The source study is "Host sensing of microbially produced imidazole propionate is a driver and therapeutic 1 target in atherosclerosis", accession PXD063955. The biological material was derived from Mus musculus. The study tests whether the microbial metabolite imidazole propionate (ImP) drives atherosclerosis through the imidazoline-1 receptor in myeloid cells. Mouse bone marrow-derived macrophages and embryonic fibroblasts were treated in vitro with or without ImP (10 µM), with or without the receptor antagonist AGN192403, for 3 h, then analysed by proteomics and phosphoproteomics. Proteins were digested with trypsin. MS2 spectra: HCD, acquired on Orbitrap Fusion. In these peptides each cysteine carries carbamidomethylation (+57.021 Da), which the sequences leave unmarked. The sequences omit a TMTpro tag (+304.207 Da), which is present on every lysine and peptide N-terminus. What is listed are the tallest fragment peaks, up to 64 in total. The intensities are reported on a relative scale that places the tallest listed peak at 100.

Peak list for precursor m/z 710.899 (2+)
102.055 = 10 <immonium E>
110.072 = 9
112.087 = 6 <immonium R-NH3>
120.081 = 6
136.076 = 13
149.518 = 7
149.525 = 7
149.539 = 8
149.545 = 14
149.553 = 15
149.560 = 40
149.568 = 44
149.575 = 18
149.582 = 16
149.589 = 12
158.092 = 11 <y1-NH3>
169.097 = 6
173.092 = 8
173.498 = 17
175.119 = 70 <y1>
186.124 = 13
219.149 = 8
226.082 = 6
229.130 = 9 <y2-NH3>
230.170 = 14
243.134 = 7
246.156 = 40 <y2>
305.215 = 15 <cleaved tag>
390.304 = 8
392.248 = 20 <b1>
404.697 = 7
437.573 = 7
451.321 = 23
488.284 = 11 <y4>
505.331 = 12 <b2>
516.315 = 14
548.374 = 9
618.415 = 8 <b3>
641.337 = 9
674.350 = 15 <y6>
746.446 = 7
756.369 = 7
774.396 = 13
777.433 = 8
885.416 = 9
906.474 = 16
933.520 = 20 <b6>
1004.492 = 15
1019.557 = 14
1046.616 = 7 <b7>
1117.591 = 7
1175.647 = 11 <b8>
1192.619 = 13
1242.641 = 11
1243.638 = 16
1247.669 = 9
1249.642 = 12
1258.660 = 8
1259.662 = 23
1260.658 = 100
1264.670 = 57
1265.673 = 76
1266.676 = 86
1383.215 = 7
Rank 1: SILEGELEAR - 99%
PTMs: only the fixed ones
Molecular formula: C55[13C]7H106N14[15N]2O21
Share of listed intensity explained: 23%
Backbone bonds with an ion: 8 of 9
Protein match: CTTNBP2 N-terminal-like protein (Cttnbp2nl, Q99LJ0)
Position in protein: 16-25
Neutral mass: 1419.783 Da
Peptide ends: one end was not made by the enzyme
Residues whose order the peaks leave open: G5-E6